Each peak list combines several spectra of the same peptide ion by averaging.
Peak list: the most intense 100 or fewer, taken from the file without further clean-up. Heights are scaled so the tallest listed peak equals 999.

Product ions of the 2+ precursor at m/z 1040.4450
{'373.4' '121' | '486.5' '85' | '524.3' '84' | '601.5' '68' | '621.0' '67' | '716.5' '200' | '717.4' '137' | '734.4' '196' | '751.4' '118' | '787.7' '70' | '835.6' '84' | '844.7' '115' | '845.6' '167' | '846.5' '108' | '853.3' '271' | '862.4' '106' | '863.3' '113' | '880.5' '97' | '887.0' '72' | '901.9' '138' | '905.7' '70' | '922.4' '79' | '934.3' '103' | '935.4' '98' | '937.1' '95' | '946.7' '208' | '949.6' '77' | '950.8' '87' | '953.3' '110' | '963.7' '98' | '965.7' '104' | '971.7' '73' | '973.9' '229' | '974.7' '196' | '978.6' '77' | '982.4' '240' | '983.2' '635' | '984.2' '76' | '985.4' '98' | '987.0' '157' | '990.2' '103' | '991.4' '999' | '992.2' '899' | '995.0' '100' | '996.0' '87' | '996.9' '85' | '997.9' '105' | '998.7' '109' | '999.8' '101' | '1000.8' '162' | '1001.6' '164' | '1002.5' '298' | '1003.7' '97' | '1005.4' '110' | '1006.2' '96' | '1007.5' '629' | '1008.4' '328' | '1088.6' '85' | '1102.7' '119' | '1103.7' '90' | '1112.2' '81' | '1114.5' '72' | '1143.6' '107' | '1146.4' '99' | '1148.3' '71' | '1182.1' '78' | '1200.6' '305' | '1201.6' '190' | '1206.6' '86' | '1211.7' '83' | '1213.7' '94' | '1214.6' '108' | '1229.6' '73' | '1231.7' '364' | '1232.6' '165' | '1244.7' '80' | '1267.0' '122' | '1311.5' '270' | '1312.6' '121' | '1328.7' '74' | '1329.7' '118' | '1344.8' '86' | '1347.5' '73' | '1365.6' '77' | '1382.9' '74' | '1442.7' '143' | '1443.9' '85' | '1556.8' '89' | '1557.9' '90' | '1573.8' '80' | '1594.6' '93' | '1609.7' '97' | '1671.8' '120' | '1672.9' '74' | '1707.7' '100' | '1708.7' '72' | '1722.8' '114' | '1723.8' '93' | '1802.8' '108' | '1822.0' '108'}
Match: NYMDNLESS[+79.9663]TEDDIIIK (confidence 0.50) / NYMDNLES[+79.9663]STEDDIIIK (confidence 0.35) / NYMDNLESST[+79.9663]EDDIIIK (confidence 0.10)
The doubt is over which residue is modified.
Peak assignments for the first candidate: 991.4 -> p-H3PO4^2, 983.2 -> y16^2, 1231.7 -> y11-H3PO4, 1200.6 -> y10, 946.7 -> y8, 716.5 -> y6, 734.4 -> b6-NH3, 1201.6 -> y10 M+1, 845.6 -> y7, 1232.6 -> y11-H3PO4 M+1, 1442.7 -> y12, 901.9 -> y15^2, 373.4 -> y3, 1671.8 -> y14, 1102.7 -> y10-H3PO4, 1329.7 -> y11, 751.4 -> b6, 1722.8 -> b15-H3PO4, 863.3 -> b7-NH3, 1802.8 -> y15 or b15-H2O, 846.5 -> y7 M+1, 862.4 -> b7-H2O, 1707.7 -> b14, 1609.7 -> b14-H3PO4, 880.5 -> b7, 1723.8 -> b15-H3PO4 M+1, 1594.6 -> b13, 1103.7 -> y10-H3PO4 M+1, 1557.9 -> y13 M+1, 1556.8 -> y13, 1344.8 -> y12-H3PO4, 486.5 -> y4, 1443.9 -> y12 M+1, 524.3 -> b4, 1573.8 -> y14-H3PO4, 1672.9 -> y14 M+1, 1347.5 -> b11-NH3, 1708.7 -> b14 M+1, 787.7 -> y14-H3PO4^2, 601.5 -> y5

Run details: The sample was sourced from Plasmodium falciparum. Peptide fragmentation: CID. Fragment masses are of low resolution, good to about 0.5 m/z.